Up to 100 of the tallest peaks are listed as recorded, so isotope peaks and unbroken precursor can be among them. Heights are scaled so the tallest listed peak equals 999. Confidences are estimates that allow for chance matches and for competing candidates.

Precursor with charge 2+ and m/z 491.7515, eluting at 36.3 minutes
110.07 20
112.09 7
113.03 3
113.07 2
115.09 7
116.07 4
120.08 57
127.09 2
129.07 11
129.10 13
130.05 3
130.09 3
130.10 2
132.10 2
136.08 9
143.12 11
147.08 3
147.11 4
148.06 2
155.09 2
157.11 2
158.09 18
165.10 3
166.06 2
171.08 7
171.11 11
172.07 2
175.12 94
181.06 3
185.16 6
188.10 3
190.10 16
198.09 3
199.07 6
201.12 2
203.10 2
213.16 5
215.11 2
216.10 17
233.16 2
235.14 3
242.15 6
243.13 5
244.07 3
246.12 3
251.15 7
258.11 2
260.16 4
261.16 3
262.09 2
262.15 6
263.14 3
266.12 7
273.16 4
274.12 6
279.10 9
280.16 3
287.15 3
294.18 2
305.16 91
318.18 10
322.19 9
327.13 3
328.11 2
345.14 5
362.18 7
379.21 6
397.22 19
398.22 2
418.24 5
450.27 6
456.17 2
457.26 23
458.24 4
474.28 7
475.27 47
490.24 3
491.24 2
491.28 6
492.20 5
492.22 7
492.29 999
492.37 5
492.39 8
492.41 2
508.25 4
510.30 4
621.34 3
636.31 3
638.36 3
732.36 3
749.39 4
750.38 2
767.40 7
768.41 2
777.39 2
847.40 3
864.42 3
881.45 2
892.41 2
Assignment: TNEQIHQL (0.99)
Modifications: none; Elemental formula: C41H67N13O15; Bonds covered: 7 of 7; Protein: Annexin A6 (ANXA6, P79134); Organism: Bos taurus
Fragment ions:
* 110.07 = imm. H
* 132.10 = y1
* 188.10 = a2
* 198.09 = b2-H2O
* 199.07 = b2-NH3
* 216.10 = b2
* 242.15 = y2-H2O
* 243.13 = y2-NH3
* 260.16 = y2
* 327.13 = b3-H2O
* 328.11 = b3-NH3
* 345.14 = b3
* 379.21 = y3-H2O
* 397.22 = y3
* 398.22 = y3 isotope
* 456.17 = b4-NH3
* 492.29 = y4-H2O
* 510.30 = y4
* 621.34 = y5-NH3
* 638.36 = y5
* 749.39 = y6-H2O
* 750.38 = y6-NH3
* 767.40 = y6
* 768.41 = y6 isotope
* 864.42 = y7-NH3
* 881.45 = y7

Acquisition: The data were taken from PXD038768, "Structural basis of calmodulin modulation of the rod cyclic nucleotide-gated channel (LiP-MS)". Taxon: Bos taurus. Sample details: material: rod outer segment membranes. Enzymatic digestion was performed using trypsin. Fragment spectra were generated by HCD and measured on Orbitrap Exploris 480.